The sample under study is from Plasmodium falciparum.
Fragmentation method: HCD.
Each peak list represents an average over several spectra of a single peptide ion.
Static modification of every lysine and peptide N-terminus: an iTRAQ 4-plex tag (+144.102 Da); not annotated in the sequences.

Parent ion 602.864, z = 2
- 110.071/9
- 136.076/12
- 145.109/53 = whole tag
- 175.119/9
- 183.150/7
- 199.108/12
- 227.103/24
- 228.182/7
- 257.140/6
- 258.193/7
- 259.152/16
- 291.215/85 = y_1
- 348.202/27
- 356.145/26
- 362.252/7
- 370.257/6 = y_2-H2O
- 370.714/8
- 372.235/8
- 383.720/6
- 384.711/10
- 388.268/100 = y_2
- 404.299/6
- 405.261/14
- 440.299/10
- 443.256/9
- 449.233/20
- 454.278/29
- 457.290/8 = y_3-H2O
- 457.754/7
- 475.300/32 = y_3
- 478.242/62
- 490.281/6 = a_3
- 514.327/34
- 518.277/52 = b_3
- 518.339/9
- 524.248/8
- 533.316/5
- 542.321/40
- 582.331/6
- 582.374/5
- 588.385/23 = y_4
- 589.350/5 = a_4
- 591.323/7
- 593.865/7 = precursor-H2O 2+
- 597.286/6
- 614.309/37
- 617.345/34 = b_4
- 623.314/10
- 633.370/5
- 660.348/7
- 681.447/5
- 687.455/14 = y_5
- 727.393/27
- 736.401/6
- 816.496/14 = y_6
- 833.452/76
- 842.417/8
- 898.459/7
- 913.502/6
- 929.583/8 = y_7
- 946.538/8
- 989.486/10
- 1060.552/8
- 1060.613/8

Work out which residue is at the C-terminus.
Lysine (K)

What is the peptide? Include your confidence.
MIEVISPK (0.99)

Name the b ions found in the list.
b3 and b4.

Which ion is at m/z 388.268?
At m/z 388.268 the ion is y_2, which denotes the last 2 residues (PK), charge 1+.

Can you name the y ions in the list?
y1, y2, y3, y4, y5, y6 and y7.